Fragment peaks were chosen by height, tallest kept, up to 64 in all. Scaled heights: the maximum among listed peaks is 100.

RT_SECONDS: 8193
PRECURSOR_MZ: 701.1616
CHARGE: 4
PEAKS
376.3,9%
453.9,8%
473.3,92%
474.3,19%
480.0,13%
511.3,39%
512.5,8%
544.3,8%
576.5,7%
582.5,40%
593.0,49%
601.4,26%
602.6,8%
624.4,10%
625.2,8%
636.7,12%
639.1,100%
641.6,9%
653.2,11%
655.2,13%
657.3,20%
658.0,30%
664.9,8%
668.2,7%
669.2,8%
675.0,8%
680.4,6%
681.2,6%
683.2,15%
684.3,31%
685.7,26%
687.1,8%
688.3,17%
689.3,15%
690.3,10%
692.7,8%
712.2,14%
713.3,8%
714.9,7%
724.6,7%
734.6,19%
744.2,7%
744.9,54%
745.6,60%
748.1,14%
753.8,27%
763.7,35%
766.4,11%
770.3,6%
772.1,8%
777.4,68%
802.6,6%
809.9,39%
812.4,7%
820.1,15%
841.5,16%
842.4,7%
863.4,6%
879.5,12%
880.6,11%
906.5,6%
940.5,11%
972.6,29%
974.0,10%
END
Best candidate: [TMT6plex]-APIPQK[Acetyl]QEILVEPEPLFGAPK[TMT6plex]
Estimated confidence: 0.99
Close rivals: none
Formula: C126[13C]8H215N27[15N]2O35; Backbone bonds with an ion: 10 of 20; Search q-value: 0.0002; Species: Homo sapiens; Stretches of unproven order: A1-I3, P4-K6, Q7-E8, L10-V11, P13-F17
Labelled peaks: {"y(1)": 376.3, "b(6)²⁺": 453.9, "y(2)": 473.3, "y(2) 13C": 474.3, "b(3)": 511.3, "b(3) 13C": 512.5, "y(3)": 544.3, "b(8)²⁺": 582.5, "y(9)²⁺": 593.0, "y(4)": 601.4, "y(4) 13C": 602.6, "b(9)²⁺": 639.1, "y(10)²⁺": 657.3, "b(11)²⁺": 744.9, "y(12)²⁺": 763.7, "b(12)²⁺": 809.9, "y(13)²⁺": 820.1, "b(6)": 906.5}

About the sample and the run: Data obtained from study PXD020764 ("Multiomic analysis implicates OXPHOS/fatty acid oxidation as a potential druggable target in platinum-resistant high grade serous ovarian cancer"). The sample material stems from Homo sapiens. Paired high grade serous ovarian cancer cell lines taken from three patients before and after acquiring platinum resistance were treated with carboplatin (8 and 24 hours) or vehicle, in biological triplicate, and profiled by multiomics to find pathways linked to resistance. These runs are the acetylome of the cell lines, multiplexed as six TMT-10plex groups, each with a pooled bridge channel. Experimental condition: material: cells; health: high grade serous ovarian cancer; extract: acetyl-lysine peptide enrichment (acetylome); multiplexed conditions: cell line pairs (platinum-sensitive and resistant), carboplatin 8 h, 24 h or vehicle, plus bridge channel. Proteins were proteolysed with trypsin. Mass spectrometer Orbitrap Fusion, fragmentation CID. The fragment scans are low resolution (about ±0.5 m/z).